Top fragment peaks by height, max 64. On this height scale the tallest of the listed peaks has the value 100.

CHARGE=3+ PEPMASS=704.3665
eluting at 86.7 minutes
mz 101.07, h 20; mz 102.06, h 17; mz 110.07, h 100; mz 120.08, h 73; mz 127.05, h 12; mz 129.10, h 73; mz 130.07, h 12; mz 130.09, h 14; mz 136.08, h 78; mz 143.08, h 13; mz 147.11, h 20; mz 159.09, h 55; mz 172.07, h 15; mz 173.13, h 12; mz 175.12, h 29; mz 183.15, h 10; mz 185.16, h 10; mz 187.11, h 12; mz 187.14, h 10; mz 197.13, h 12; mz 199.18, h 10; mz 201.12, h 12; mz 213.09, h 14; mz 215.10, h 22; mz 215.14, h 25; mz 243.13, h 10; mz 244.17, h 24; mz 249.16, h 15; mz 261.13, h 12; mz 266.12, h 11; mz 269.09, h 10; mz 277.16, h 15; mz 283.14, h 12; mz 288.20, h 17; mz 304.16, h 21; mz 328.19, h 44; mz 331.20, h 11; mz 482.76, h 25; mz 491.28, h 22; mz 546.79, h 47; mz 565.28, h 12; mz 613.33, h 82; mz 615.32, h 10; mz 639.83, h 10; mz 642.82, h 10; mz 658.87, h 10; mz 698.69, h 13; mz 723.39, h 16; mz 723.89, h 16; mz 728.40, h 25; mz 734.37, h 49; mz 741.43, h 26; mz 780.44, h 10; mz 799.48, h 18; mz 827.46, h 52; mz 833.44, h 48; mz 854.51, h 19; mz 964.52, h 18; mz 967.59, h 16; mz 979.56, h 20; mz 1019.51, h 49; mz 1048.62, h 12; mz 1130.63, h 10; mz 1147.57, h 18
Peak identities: imm H at 110.07, imm W at 159.09, b7 at 827.46, y6 at 734.37, y8 at 1019.51, y7 at 833.44, b9²⁺ at 546.79, y1 at 175.12, b8²⁺ at 482.76, b6 at 728.40, int. LT at 215.14, y2 at 304.16, imm Q at 101.07, b8 at 964.52, y9 at 1147.57, a1 at 102.06, prec-NH3³⁺ at 698.69, int. VS at 187.11, int. LT-H2O at 197.13, int. LS-CO at 173.13, y9-H2O²⁺ at 565.28, int. LS at 201.12, int. HQ at 266.12, y10²⁺ at 642.82, int. EL at 243.13, b10²⁺ at 639.83, int. LT-CO at 187.14
Rank 1: ERELSLVHQWVSLTEER [very high]
PTMs: none | Calculated monoisotopic mass: 2110.0807 Da | Matched intensity: 47% | Cleavages seen: 8 of 16 | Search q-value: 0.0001

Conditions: Species: Drosophila melanogaster. Proteolysis: trypsin. The spectra come from Q Exactive, and fragmentation was by HCD.